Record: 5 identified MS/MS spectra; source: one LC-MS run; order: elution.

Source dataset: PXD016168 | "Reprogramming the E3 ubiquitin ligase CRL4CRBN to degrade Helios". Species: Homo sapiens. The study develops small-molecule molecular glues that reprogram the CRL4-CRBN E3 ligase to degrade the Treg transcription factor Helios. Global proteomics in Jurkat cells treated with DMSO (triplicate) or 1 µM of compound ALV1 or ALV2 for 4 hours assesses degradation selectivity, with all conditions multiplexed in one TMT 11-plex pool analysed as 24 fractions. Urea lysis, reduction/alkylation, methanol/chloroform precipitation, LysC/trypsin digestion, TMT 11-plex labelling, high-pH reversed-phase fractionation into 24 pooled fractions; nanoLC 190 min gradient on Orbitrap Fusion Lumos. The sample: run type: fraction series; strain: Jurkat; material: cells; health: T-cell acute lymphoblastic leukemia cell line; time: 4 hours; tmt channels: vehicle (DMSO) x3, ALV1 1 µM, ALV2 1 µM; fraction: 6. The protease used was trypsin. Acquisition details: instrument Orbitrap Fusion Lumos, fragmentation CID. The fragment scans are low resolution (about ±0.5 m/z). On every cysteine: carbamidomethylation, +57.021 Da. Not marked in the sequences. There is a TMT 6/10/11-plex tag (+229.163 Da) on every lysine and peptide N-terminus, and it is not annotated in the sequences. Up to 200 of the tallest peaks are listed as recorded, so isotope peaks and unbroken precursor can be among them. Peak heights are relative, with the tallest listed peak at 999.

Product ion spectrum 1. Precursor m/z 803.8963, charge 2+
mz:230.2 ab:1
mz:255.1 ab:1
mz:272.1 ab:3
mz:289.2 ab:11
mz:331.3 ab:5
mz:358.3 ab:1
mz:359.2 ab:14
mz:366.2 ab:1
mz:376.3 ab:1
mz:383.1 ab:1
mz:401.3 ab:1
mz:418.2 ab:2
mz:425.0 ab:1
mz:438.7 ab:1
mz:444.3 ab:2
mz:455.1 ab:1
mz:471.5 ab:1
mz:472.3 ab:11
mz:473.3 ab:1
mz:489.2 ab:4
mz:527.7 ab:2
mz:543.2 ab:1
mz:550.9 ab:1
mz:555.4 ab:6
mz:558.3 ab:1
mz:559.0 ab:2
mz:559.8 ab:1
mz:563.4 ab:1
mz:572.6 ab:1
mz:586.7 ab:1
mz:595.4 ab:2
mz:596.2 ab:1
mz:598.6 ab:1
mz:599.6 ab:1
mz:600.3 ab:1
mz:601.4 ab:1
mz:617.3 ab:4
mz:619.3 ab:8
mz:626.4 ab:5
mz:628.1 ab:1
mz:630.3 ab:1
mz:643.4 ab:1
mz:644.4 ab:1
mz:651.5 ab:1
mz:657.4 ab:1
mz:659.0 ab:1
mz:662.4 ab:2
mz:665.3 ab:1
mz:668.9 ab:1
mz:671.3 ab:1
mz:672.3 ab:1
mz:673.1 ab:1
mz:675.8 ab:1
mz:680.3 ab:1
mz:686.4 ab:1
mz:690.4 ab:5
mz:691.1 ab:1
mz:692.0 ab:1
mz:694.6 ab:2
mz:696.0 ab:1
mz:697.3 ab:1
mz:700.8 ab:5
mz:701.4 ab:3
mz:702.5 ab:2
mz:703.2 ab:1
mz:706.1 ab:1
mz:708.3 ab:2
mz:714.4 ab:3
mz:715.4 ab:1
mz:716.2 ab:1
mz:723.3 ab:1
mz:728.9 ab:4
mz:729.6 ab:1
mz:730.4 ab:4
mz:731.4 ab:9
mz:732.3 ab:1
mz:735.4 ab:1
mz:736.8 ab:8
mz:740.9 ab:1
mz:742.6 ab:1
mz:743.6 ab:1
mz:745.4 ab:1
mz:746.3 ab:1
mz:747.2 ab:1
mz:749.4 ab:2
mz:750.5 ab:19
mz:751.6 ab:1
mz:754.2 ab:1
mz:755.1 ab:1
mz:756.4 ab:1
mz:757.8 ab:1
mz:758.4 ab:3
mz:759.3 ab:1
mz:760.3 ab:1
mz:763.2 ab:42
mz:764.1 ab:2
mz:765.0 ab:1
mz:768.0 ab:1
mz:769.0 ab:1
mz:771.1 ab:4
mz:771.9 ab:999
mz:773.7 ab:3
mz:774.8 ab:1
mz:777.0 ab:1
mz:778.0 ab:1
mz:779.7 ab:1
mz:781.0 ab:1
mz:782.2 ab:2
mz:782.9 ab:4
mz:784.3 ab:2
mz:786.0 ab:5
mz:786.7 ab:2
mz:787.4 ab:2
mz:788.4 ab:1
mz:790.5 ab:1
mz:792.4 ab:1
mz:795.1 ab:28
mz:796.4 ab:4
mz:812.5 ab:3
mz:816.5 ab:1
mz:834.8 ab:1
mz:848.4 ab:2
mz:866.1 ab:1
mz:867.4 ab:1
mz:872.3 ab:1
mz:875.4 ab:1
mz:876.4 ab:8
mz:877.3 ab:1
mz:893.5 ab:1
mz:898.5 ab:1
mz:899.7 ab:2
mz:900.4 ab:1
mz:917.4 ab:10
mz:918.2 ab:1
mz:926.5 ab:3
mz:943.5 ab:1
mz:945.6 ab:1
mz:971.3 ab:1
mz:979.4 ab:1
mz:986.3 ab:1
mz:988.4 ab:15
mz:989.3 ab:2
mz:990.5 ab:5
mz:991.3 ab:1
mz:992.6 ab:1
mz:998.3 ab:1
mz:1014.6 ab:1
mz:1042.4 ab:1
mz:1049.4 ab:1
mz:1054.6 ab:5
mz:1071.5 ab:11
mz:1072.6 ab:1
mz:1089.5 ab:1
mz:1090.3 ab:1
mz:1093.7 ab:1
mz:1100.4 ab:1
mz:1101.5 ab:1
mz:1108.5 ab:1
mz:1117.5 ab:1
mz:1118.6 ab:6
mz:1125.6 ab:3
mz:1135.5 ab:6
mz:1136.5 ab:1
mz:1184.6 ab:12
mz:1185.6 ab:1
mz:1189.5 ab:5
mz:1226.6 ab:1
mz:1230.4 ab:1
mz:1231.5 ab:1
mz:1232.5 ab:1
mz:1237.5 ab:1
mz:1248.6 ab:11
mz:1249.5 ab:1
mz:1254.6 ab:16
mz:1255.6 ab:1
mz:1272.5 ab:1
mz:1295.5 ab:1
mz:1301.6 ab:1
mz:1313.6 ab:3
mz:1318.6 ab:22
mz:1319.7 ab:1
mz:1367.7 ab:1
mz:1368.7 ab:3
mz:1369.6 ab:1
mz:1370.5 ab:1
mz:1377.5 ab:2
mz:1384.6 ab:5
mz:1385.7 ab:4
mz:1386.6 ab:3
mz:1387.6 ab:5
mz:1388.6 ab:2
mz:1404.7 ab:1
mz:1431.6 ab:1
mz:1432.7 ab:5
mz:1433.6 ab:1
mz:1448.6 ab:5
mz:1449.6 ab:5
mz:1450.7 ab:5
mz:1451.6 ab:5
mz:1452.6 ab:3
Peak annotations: 1318.6 is b9, 795.1 is parent-H2O 2+, 1319.7 is b9 13C
Peptide: ELM[+15.9949]AWNQAENR 90%
Modifications: oxidation on M3
Cleavages seen: 1 of 10

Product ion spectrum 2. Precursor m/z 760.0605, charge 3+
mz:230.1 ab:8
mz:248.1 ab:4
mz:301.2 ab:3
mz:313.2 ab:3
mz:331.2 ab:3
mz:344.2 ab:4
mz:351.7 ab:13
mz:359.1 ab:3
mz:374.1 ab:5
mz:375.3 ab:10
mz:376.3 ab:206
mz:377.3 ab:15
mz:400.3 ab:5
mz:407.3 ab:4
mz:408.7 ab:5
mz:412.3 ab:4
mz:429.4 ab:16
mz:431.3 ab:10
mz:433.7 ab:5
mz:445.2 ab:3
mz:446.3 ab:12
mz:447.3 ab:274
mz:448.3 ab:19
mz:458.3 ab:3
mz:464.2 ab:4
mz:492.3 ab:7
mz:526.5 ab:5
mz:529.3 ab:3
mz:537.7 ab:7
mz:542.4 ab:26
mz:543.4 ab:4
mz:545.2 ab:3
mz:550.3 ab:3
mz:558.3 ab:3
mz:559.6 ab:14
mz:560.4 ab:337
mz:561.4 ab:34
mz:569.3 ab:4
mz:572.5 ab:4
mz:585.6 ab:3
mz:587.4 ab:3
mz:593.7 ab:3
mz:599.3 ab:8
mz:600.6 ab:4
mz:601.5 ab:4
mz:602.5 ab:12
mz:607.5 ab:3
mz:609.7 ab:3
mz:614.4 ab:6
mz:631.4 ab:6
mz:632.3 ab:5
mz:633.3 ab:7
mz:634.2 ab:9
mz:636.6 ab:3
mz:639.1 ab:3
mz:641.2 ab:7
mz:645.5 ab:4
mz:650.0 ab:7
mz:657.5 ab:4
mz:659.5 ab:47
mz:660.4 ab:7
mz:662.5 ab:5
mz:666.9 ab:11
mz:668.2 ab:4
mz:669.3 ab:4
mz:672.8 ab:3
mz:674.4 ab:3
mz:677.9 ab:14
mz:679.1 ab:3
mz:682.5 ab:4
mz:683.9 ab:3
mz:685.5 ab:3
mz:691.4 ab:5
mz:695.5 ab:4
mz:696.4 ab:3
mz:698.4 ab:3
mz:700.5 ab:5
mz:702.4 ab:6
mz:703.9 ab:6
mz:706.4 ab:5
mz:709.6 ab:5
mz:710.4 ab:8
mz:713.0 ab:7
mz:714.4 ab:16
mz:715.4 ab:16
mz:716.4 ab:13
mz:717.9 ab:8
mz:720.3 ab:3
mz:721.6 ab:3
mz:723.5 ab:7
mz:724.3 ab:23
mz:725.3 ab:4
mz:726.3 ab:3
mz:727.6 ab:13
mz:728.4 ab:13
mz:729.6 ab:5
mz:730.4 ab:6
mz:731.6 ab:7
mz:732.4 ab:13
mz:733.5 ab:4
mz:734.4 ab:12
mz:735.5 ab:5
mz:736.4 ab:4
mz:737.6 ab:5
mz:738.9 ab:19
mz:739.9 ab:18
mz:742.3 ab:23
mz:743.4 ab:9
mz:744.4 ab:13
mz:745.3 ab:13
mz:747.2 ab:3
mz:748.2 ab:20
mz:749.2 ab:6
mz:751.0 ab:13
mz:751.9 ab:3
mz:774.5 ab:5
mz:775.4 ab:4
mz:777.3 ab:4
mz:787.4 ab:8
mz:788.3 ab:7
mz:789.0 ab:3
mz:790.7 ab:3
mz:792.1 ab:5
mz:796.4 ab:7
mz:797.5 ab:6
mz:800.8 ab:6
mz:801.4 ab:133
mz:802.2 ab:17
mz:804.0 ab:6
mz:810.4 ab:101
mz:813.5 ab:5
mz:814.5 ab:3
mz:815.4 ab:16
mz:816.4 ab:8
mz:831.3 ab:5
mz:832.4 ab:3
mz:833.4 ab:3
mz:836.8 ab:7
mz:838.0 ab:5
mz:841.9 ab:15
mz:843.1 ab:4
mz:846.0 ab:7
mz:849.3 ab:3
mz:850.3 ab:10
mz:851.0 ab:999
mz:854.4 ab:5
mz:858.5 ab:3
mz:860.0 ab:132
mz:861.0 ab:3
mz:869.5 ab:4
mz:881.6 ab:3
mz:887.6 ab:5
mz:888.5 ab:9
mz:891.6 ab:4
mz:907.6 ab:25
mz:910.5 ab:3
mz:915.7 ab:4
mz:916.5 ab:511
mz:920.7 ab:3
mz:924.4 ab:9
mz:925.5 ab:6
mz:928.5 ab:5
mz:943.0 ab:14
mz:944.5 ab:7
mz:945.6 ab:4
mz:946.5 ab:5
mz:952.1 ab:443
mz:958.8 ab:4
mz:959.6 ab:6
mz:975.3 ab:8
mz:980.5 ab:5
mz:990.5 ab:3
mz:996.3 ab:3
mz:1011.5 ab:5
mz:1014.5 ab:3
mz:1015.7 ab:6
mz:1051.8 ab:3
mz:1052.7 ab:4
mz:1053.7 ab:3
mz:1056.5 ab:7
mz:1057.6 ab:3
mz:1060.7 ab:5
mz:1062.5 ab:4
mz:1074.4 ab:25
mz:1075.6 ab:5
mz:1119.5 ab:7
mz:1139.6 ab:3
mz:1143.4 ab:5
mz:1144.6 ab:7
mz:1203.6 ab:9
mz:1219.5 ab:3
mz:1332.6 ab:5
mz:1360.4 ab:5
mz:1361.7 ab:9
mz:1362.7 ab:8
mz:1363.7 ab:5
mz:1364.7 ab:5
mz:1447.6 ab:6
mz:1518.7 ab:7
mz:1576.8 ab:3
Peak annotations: 376.3 is y1, 447.3 is y2, 560.4 is y3, 659.5 is y4, 1074.4 is b8, 724.3 is b11 2+, 810.4 is b13 2+, 860.0 is b14 2+, 916.5 is b15 2+, 952.1 is b16 2+, 542.4 is y3-H2O, 801.4 is b13-H2O 2+, 851.0 is b14-H2O 2+, 907.6 is b15-H2O 2+, 377.3 is y1 13C, 448.3 is y2 13C, 543.4 is y3-H2O 13C, 561.4 is y3 13C, 660.4 is y4 13C
Peptide: NSPADTCVEEDATVLAK 90%
Modifications: only the fixed ones
Cleavages seen: 6 of 16

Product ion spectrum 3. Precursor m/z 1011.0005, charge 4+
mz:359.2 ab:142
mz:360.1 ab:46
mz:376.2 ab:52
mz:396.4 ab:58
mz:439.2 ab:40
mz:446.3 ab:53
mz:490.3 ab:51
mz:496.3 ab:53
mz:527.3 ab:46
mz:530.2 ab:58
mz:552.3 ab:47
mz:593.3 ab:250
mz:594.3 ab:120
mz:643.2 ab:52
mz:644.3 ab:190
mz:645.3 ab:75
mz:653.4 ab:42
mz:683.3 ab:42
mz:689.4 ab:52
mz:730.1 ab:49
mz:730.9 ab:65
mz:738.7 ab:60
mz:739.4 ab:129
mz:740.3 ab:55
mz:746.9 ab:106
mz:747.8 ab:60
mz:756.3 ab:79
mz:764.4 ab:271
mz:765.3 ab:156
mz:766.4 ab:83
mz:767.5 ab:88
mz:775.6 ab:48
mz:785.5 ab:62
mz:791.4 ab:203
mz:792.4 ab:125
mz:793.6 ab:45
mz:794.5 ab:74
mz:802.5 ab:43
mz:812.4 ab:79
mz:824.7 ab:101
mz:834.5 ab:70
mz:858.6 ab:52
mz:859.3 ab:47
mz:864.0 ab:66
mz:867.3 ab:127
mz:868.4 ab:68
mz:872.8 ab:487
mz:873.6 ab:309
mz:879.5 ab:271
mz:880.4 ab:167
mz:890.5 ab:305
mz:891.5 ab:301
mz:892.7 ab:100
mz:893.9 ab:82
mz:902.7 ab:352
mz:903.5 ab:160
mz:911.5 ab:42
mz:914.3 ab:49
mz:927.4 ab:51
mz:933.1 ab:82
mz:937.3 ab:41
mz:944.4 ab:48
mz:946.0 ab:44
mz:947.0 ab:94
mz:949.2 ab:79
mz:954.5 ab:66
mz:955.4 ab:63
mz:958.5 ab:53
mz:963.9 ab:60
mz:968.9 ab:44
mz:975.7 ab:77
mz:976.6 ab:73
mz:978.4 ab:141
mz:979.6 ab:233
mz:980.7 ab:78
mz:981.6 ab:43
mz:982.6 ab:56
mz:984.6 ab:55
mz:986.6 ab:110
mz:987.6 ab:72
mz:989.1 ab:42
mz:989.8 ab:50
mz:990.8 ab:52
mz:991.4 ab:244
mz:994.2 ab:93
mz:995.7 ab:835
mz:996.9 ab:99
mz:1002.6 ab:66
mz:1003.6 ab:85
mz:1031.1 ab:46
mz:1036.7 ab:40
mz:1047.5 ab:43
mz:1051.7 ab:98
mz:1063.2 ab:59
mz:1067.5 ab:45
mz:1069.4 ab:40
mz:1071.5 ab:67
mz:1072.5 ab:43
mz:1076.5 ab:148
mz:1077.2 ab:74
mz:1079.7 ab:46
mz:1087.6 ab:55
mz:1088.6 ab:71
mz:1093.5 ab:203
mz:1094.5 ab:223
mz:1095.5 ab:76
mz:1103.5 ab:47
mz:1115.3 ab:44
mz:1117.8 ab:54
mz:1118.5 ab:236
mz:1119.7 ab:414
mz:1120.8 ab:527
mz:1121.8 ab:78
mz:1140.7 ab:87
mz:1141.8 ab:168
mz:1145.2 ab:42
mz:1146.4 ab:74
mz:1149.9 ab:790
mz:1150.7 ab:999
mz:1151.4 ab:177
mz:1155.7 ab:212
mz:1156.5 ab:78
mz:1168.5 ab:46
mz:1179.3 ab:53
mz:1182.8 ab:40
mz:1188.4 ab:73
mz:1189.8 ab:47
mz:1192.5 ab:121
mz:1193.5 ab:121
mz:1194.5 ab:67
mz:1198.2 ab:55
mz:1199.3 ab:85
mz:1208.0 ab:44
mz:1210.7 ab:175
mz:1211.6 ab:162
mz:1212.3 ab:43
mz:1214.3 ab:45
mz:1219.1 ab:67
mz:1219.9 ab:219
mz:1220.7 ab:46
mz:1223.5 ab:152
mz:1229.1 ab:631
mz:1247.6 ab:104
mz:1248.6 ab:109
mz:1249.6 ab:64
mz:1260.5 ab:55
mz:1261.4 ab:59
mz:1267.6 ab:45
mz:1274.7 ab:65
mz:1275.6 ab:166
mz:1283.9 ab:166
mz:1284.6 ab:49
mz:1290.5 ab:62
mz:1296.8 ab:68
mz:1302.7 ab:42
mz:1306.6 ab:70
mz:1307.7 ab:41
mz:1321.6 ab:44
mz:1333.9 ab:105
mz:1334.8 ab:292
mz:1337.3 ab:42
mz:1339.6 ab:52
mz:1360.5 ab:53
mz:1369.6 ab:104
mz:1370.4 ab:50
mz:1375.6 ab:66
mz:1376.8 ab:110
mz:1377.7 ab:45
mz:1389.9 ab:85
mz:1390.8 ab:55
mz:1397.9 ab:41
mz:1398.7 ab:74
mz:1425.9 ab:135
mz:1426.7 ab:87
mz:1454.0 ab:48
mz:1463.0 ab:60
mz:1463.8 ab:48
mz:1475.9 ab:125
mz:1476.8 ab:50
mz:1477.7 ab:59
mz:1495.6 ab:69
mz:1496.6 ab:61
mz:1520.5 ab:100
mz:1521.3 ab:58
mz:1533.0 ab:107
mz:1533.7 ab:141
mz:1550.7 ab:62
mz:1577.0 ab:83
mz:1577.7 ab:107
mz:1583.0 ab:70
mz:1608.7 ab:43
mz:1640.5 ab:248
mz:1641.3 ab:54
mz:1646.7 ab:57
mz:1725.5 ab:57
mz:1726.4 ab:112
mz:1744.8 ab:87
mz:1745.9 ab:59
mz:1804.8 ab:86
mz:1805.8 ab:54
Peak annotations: 359.2 is y3, 496.3 is y4, 593.3 is y5, 764.4 is y7, 879.5 is y8, 978.4 is y9, 1093.5 is y10, 1192.5 is y11, 1646.7 is y15, 872.8 is y16 2+, 1119.7 is y20 2+, 746.9 is y20 3+, 1219.1 is y22 2+, 1333.9 is y24 2+, 530.2 is b3, 644.3 is b4, 791.4 is b5, 890.5 is b6, 1003.6 is b7, 1118.5 is b8, 1247.6 is b9, 1375.6 is b10, 1149.9 is b18 2+, 1140.7 is b18-H2O 2+, 1076.5 is y10-NH3 or b17 2+, 360.1 is y3 13C, 594.3 is y5 13C, 645.3 is b4 13C, 765.3 is y7 13C, 792.4 is b5 13C, 880.4 is y8 13C
Peptide: DANNFVLDEQTQQAPHLM[+15.9949]PPPFLVDVDGNPHPSR 99%
Modifications: oxidation on M18
Cleavages seen: 20 of 33

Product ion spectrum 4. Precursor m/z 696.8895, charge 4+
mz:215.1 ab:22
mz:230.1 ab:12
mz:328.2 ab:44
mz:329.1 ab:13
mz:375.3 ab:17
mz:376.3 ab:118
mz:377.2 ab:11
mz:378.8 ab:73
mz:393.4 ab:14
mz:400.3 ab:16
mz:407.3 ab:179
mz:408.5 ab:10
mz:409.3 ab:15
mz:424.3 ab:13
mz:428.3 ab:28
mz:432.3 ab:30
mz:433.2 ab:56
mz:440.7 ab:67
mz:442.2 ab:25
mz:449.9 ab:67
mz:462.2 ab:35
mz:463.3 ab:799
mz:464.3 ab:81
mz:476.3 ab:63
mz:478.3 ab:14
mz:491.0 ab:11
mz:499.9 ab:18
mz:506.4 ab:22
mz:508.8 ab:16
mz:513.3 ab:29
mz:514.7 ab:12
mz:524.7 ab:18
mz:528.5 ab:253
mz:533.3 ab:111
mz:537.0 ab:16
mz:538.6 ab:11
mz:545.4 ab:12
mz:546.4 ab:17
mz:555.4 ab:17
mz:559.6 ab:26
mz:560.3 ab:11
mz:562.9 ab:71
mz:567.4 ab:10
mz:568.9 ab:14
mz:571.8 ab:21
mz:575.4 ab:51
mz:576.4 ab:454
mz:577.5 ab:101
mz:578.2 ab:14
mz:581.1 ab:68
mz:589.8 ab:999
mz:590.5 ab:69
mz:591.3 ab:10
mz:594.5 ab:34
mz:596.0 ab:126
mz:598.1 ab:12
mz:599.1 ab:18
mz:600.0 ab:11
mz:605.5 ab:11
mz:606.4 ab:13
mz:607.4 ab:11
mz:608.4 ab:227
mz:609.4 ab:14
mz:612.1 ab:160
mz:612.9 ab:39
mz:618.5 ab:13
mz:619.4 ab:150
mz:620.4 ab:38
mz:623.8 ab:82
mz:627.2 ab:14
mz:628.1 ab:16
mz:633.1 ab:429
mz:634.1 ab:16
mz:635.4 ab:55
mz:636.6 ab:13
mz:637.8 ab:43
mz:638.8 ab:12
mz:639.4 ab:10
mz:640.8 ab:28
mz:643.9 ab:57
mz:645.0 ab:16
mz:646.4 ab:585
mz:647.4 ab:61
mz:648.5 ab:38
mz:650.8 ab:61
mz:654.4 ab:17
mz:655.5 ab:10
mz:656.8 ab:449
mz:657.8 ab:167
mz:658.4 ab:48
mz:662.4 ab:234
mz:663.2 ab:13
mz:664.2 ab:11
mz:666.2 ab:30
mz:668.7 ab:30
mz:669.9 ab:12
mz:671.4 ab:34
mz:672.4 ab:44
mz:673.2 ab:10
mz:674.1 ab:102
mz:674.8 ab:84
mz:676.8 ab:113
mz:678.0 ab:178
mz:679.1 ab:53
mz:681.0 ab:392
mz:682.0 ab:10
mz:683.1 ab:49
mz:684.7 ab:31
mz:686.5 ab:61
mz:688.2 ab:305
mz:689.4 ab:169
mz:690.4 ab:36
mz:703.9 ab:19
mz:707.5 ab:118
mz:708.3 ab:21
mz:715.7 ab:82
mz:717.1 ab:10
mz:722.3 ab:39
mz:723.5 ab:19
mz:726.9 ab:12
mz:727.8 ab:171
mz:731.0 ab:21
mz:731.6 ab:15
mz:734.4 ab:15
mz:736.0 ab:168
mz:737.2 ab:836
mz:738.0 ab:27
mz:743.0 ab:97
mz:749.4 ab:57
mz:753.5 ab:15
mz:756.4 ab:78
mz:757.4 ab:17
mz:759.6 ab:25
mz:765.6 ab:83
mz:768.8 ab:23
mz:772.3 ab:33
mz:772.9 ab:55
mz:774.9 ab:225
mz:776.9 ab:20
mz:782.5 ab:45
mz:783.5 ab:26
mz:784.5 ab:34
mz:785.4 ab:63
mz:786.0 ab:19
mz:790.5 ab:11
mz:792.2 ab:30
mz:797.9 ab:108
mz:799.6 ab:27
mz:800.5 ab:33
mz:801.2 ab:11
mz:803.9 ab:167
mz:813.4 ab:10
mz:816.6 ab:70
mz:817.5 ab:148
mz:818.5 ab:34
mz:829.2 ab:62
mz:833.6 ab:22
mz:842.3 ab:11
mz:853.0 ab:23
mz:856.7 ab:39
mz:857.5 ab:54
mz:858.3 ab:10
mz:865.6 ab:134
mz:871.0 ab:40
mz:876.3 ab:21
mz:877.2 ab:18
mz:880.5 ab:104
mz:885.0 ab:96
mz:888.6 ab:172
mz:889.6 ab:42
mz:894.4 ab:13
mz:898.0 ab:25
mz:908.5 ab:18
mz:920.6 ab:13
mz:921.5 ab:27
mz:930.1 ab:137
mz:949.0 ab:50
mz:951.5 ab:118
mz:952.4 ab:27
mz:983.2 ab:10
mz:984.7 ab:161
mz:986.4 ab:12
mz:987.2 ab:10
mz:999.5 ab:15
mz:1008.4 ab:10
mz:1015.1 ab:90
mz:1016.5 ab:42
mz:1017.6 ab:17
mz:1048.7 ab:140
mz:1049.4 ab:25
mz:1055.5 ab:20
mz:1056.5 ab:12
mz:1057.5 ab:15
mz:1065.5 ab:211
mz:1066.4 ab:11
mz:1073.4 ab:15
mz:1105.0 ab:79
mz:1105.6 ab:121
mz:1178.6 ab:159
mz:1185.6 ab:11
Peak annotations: 376.3 is y1, 463.3 is y2, 576.4 is y3, 817.5 is y5, 888.6 is y6, 736.0 is y11 2+, 865.6 is y13 2+, 930.1 is y14 2+, 1015.1 is y16 2+, 506.4 is b2, 619.4 is b3, 756.4 is b4, 407.3 is b5 2+, 1055.5 is b7, 528.5 is b7 2+, 608.4 is b8 2+, 707.5 is b10 2+, 743.0 is b11 2+, 885.0 is b13 2+, 633.1 is b14 3+, 984.7 is b15 2+, 656.8 is b15 3+, 1048.7 is b16 2+, 1105.6 is b17 2+, 737.2 is b17 3+, 774.9 is b18 3+, 803.9 is b19 3+, 377.2 is y1 13C, 464.3 is y2 13C, 577.5 is y3 13C, 620.4 is b3 13C, 757.4 is b4 13C, 818.5 is y5 13C, 889.6 is y6 13C, 1056.5 is b7 13C
Peptide: YLLHGLECVVAM[+15.9949]HQAQLISK 99%
Modifications: oxidation on M12
Cleavages seen: 17 of 19

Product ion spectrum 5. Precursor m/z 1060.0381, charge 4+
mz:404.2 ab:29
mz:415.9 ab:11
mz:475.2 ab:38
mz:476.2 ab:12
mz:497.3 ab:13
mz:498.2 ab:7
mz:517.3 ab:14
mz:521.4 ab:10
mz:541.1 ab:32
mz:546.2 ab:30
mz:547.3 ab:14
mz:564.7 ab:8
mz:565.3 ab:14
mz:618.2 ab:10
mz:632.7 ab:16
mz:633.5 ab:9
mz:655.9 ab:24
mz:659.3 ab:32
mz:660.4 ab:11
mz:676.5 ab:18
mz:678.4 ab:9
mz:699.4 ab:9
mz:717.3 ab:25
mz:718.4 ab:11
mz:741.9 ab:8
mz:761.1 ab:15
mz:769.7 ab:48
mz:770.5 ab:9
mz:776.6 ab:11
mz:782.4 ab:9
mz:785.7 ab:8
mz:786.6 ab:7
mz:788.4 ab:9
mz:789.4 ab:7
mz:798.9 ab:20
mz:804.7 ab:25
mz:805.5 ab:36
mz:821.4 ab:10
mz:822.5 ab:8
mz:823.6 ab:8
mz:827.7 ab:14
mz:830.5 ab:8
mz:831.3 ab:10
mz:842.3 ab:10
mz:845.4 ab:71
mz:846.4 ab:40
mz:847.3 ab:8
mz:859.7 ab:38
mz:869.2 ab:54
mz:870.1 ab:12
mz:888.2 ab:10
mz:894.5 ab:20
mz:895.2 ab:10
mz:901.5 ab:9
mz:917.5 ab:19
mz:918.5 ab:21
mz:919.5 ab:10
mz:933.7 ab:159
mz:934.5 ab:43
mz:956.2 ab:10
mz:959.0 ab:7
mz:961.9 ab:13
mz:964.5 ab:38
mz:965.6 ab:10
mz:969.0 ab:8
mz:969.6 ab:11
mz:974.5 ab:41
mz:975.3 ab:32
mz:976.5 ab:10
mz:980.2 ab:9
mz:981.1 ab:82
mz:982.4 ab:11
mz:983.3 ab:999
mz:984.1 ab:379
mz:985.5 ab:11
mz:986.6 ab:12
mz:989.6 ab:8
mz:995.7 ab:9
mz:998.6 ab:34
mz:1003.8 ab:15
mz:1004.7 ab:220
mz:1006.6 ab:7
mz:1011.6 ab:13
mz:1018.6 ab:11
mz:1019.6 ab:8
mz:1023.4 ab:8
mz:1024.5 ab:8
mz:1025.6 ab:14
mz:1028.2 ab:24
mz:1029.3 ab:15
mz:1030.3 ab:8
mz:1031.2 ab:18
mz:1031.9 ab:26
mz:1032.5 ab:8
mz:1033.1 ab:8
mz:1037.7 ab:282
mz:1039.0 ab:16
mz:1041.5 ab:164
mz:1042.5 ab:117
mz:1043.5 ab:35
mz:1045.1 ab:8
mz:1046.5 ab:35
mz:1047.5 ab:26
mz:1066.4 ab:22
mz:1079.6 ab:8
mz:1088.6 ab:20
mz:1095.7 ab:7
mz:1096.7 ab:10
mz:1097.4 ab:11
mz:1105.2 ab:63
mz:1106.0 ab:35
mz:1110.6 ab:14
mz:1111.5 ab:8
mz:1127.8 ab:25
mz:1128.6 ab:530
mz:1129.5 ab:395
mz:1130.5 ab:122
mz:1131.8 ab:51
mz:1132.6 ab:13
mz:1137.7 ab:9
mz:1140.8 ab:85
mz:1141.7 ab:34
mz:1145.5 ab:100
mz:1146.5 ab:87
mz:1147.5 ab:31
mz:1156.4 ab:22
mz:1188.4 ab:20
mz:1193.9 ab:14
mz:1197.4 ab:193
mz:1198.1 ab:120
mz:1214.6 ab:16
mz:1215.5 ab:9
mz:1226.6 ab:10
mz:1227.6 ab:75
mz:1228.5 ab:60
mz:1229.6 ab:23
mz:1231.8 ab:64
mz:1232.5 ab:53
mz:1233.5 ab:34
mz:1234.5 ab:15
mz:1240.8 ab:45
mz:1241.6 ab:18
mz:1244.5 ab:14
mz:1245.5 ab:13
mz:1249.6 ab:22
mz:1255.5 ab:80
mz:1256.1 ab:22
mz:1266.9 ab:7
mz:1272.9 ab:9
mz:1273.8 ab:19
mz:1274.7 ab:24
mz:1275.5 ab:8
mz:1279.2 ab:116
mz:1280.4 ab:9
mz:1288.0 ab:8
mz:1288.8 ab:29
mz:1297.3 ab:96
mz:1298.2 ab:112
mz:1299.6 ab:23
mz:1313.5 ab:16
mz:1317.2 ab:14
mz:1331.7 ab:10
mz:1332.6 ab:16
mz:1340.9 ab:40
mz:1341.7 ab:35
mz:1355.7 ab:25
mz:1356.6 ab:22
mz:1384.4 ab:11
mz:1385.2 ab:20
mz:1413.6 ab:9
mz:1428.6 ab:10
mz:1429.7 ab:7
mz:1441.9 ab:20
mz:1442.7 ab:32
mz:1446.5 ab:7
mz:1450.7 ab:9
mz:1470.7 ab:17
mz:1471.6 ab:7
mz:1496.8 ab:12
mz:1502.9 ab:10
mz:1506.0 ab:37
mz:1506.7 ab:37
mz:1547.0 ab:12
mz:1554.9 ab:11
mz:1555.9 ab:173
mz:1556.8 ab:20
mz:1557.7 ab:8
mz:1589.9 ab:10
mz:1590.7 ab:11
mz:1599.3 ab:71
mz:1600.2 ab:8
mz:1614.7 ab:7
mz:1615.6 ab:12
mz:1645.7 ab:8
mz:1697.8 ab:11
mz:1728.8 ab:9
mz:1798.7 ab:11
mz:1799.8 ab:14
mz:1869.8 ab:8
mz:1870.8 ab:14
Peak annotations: 404.2 is y4, 475.2 is y5, 546.2 is y6, 659.3 is y7, 845.4 is y9, 1041.5 is y11, 1128.6 is y12, 1227.6 is y13, 1355.7 is y15, 933.7 is b13 2+, 983.3 is b14 2+, 1105.2 is b16 2+, 1140.8 is b17 2+, 1197.4 is b18 2+, 1240.8 is b19 2+, 1297.3 is b20 2+, 1441.9 is b23 2+, 1341.7 is y28-H2O 2+, 476.2 is y5 13C, 547.3 is y6 13C, 660.4 is y7 13C, 846.4 is y9 13C, 1042.5 is y11 13C, 1129.5 is y12 13C, 1228.5 is y13 13C, 1356.6 is y15 13C
Peptide: KQDYSPSSGEAQEVPFALSLSSDGAVSPVGELAAGGDR 99%
Modifications: only the fixed ones
Cleavages seen: 16 of 37